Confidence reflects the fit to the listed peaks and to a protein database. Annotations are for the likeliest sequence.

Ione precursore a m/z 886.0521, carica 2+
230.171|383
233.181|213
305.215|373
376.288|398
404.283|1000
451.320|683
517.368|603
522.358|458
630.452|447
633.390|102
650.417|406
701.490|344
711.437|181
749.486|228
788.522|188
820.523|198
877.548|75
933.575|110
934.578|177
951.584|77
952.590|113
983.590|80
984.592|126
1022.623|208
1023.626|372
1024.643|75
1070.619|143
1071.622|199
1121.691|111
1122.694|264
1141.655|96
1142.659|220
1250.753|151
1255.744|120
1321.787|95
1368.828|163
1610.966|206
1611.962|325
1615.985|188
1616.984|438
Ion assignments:
- 451.320: y1
- 522.358: y2
- 650.417: y3
- 749.486: y4
- 820.523: y5
- 983.590: y6
- 1070.619: y7
- 1141.655: y8
- 404.283: b1
- 517.368: b2
- 630.452: b3
- 701.490: b4
- 788.522: b5
- 951.584: b6
- 1022.623: b7
- 1121.691: b8
- 633.390: y3-NH3
- 933.575: b6-H2O
- 376.288: a1
- 877.548: precursor-NH3 2+
- 305.215: intact tag
Suggested sequence: [TMTpro]-VLLASYAVQAK[TMTpro]
Reliability: high
Formula: C70[13C]14H141N15[15N]4O21 | Precursor mass error: -0.2 ppm | Backbone bonds with an ion: 10 of 10 | Residues the ladder does not order: none

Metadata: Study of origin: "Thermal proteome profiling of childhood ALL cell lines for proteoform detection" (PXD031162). Sample species: Homo sapiens. For digestion, trypsin was used. Instrument: Q Exactive HF (fragmentation by HCD).